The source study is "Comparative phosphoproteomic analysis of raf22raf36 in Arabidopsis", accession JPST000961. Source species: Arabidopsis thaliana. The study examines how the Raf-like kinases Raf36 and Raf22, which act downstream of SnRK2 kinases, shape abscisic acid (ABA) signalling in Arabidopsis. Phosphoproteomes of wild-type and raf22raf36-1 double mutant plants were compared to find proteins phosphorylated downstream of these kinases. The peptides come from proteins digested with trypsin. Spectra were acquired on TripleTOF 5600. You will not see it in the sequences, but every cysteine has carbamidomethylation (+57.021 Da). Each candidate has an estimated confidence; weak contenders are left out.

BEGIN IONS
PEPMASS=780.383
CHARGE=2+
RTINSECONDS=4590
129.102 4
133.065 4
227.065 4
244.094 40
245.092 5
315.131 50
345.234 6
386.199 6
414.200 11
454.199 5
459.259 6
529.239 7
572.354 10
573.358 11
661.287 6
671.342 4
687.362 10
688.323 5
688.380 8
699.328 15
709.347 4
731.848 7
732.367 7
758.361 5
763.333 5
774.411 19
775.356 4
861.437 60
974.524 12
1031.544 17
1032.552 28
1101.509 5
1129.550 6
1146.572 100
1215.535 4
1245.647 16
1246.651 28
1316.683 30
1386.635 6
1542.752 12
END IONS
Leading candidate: DQAVDGLSSDLNGIR (prob. 99%)
Matched intensity: 68%
Backbone bonds with an ion: 10 of 14
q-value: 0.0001
Measured neutral mass: 1558.751 Da
Stretches of unproven order: D1-Q2, S9-D10, G13-R15
Explained peaks: 227.065 (b2-NH3); 244.094 (b2); 315.131 (b3); 414.200 (b4); 459.259 (y4); 572.354 (y5); 699.328 (b7); 774.411 (y7); 861.437 (y8); 974.524 (y9); 1031.544 (y10); 1101.509 (b11); 1129.550 (y11-NH3); 1146.572 (y11); 1215.535 (b12); 1245.647 (y12); 1316.683 (y13)